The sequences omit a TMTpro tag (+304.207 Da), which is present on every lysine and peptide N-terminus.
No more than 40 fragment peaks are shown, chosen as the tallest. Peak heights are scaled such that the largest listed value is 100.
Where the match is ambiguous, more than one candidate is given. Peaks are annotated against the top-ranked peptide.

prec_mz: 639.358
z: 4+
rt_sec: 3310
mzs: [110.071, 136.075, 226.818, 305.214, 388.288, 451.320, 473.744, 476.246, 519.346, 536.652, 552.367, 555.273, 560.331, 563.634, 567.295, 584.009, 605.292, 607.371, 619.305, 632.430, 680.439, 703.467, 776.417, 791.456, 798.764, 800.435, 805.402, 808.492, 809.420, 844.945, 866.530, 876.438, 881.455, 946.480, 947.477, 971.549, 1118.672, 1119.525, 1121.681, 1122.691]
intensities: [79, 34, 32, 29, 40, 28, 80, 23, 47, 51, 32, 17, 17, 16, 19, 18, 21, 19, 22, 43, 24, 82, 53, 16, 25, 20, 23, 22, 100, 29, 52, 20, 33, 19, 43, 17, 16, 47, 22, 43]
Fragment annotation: [(476.25, "y4"), (605.29, "y5"), (805.40, "y7"), (876.44, "y8"), (947.48, "y9"), (1119.53, "y11"), (776.42, "y12^2"), (844.95, "y13^2"), (563.63, "y13^3"), (519.35, "b2"), (632.43, "b3"), (703.47, "b4"), (866.53, "b5"), (536.65, "b9^3"), (560.33, "b10^3"), (584.01, "b11^3"), (110.07, "Imm-H"), (136.08, "Imm-Y"), (305.21, "cleaved tag")]
First choice: TLIAYHKGDAATVESVDR, confident
Modified residues: only the fixed ones
Matched intensity: 53%
Cleavages seen: 11 of 17
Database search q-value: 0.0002

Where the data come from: Digest: trypsin. Data acquired on Orbitrap Fusion Lumos.